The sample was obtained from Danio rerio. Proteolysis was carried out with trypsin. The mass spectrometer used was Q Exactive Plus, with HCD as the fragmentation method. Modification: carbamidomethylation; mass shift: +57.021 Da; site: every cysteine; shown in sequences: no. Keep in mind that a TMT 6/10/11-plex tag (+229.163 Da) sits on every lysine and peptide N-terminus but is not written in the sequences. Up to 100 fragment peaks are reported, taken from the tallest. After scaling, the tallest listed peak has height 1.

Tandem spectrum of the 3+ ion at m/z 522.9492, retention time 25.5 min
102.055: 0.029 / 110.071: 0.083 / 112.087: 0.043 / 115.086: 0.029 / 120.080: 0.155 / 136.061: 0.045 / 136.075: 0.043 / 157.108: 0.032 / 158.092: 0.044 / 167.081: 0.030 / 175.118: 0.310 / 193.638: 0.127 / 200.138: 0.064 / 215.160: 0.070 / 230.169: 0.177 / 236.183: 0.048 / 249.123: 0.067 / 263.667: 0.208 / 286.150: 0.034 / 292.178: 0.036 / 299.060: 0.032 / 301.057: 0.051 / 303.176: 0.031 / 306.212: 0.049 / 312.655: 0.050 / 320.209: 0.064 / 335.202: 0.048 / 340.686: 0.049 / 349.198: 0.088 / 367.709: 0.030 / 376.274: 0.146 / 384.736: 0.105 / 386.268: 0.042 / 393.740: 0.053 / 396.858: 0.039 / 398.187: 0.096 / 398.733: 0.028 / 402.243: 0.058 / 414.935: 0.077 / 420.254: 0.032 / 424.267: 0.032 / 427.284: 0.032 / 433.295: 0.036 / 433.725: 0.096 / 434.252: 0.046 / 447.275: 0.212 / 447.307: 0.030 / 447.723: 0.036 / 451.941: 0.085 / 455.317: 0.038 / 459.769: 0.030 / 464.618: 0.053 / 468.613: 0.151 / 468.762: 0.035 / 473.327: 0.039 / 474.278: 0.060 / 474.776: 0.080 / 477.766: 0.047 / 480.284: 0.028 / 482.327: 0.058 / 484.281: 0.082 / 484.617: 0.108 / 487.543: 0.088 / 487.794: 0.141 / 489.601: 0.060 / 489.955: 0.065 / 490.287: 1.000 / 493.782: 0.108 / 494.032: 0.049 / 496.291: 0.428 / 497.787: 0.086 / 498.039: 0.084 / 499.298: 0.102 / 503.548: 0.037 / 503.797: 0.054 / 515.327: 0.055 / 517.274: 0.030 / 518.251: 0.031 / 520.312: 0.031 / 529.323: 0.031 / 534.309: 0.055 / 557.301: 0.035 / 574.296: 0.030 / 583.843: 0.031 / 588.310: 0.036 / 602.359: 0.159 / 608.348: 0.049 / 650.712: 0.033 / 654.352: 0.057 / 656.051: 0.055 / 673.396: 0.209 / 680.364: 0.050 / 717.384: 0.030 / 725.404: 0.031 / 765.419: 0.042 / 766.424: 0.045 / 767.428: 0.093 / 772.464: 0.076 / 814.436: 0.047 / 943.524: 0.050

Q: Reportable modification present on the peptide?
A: Yes, record phosphorylation on S3.

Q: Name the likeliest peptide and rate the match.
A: RAS(+79.97)GNVASLVQR [firm]

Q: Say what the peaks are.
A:
| m/z | ion |
|---|---|
| 175.118 | y1 |
| 303.176 | y2 |
| 402.243 | y3 |
| 515.327 | y4 |
| 602.359 | y5 |
| 673.396 | y6 |
| 772.464 | y7 |
| 943.524 | y9 |
| 386.268 | b1 |
| 193.638 | b1++ |
| 312.655 | b3++ |
| 398.187 | b5++ |
| 447.723 | b6++ |
| 157.108 | y1-H2O |
| 158.092 | y1-NH3 |
| 286.150 | y2-NH3 |
| 263.667 | b3-H3PO4++ |
| 292.178 | b4-H3PO4++ |
| 349.198 | b5-H3PO4++ |
| 398.733 | b6-H3PO4++ |
| 434.252 | b7-H3PO4++ |
| 477.766 | b8-H3PO4++ |
| 534.309 | b9-H3PO4++ |
| 574.296 | b9-H2O++ |
| 583.843 | b10-H3PO4++ |
| 490.287 | precursor-H3PO4+++ |
| 517.274 | precursor-NH3+++ |
| 112.087 | imm(R-NH3) |
| 230.169 | cleaved tag |

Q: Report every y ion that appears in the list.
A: y1, y2, y3, y4, y5, y6, y7 and y9.